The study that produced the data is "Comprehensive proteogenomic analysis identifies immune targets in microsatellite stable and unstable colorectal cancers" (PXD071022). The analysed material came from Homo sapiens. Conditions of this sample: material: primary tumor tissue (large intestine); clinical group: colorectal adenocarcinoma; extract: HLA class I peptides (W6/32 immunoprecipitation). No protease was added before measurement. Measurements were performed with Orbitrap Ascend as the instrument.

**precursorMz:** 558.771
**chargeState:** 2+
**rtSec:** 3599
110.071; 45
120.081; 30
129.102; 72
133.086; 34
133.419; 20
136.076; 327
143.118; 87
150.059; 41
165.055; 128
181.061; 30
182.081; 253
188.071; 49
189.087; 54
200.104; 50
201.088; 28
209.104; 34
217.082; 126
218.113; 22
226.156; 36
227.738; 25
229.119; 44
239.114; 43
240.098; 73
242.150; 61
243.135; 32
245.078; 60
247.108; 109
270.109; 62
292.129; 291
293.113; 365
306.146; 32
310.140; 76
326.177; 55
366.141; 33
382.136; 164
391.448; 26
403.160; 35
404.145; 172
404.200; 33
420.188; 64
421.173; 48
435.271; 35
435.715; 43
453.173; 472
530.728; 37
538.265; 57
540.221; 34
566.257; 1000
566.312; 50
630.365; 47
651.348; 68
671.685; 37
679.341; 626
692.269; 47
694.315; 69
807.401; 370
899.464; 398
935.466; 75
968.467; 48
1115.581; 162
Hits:
#1 DEHALIQQY 0.99
Molecular formula: C49H73N13O17
Monoisotopic mass: 1115.5247 Da
Share of listed intensity explained: 66%
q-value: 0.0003
Protein's organism: Homo sapiens
Peaks accounted for: 110.071 = H immonium | 136.076 = Y immonium | 182.081 = y1 | 209.104 = int. HA | 217.082 = a2 | 242.150 = int. IQ | 245.078 = b2 | 292.129 = y2-18 | 293.113 = y2-17 | 310.140 = y2 | 382.136 = b3 | 404.200 = b7(2+) | 420.188 = y3-18 | 421.173 = y3-17 | 435.271 = int. HALI | 453.173 = b4 | 538.265 = a5 | 566.257 = b5 | 651.348 = a6 | 679.341 = b6 | 807.401 = b7 | 935.466 = b8